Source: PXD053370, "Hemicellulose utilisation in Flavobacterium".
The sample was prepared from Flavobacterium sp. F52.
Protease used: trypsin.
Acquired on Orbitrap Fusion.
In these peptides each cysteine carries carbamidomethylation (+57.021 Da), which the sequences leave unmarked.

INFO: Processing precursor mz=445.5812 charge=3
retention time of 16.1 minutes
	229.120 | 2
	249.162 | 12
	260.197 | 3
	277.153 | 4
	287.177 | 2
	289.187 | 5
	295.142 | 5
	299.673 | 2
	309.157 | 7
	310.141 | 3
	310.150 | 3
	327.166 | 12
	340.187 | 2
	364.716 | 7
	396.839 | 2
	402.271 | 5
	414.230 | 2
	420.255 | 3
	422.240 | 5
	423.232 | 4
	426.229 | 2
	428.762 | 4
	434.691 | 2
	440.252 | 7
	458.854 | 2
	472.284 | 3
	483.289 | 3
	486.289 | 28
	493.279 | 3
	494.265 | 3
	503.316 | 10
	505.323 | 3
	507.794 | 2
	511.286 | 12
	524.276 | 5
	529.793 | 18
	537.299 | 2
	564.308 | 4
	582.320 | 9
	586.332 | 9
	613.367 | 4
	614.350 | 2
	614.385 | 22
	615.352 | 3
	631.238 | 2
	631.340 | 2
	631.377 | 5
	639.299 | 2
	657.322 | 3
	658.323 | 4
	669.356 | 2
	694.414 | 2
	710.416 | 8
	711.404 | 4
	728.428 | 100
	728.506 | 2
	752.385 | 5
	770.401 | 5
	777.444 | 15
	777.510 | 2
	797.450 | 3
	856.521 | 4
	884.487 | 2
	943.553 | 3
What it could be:
1) YLDSKPQTLAAK - high
Chemical formula: C60H99N15O19 | Monoisotopic mass: 1333.7242 Da | Mass error: -1.8 ppm | Intensity explained: 65% | Source protein: 3-methyl-2-oxobutanoate dehydrogenase (2-methylpropanoyl-transferring) (SAMN02927916_0123, A0ABY0M5D7) | Residues the ladder does not order: A10-K12
Peak annotations: a2 (249.162) | b2 (277.153) | y3 (289.187) | internal PQT-H2O (309.157) | internal PQT (327.166) | y7 2+ (364.716) | y4 (402.271) | internal QTLA (414.230) | y8-NH3 2+ (420.255) | y8 2+ (428.762) | y9 2+ (472.284) | y5-NH3 (486.289) | y5 (503.316) | internal PQTLA (511.286) | y10 2+ (529.793) | internal PQTLAA (582.320) | y11 2+ (586.332) | y6-H2O (613.367) | y6-NH3 (614.350) | y6 (631.377) | y7-H2O (710.416) | y7-NH3 (711.404) | y7 (728.428) | y8 (856.521) | y9 (943.553)